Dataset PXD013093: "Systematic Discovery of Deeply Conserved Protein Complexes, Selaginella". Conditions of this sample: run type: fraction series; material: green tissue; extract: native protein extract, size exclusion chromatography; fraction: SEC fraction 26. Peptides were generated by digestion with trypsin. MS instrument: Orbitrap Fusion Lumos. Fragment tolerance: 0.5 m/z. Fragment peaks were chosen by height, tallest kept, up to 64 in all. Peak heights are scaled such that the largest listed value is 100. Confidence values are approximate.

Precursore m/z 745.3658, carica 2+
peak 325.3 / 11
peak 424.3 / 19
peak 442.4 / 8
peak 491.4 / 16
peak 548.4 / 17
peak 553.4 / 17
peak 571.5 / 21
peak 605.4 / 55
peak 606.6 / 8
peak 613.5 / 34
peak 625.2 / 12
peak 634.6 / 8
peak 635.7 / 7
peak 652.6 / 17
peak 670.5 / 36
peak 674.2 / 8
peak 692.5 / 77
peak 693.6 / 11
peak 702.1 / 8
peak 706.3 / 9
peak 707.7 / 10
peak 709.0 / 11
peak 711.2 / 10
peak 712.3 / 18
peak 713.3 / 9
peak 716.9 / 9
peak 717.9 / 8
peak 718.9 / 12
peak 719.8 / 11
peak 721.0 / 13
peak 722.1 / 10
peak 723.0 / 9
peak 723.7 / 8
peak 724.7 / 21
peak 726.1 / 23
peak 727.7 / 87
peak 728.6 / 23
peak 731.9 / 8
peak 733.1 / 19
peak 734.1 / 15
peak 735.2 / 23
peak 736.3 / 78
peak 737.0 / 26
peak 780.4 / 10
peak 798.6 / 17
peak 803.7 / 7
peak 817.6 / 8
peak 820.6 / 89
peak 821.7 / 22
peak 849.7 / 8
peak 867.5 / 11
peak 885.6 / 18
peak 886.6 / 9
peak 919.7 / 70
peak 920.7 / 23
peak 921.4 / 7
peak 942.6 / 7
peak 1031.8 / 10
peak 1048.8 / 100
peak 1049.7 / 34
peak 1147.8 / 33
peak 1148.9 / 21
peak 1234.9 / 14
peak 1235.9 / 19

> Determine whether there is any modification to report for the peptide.
The answer is no.

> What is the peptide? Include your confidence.
SPASVEVQSGGSTQR
Est. probability: 0.99

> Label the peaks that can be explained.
{"325.3": "b4-H2O", "442.4": "b5", "491.4": "y4", "548.4": "y5", "553.4": "b6-H2O", "571.5": "b6", "605.4": "y6", "606.6": "y6 isotope", "652.6": "b7-H2O", "670.5": "b7", "692.5": "y7", "693.6": "y7 isotope", "702.1": "y14++", "736.3": "parent-H2O++", "798.6": "b8", "803.7": "y8-NH3", "820.6": "y8", "821.7": "y8 isotope", "867.5": "b9-H2O", "885.6": "b9", "886.6": "b9 isotope", "919.7": "y9", "920.7": "y9 isotope", "942.6": "b10", "1048.8": "y10", "1049.7": "y10 isotope", "1147.8": "y11", "1148.9": "y11 isotope"}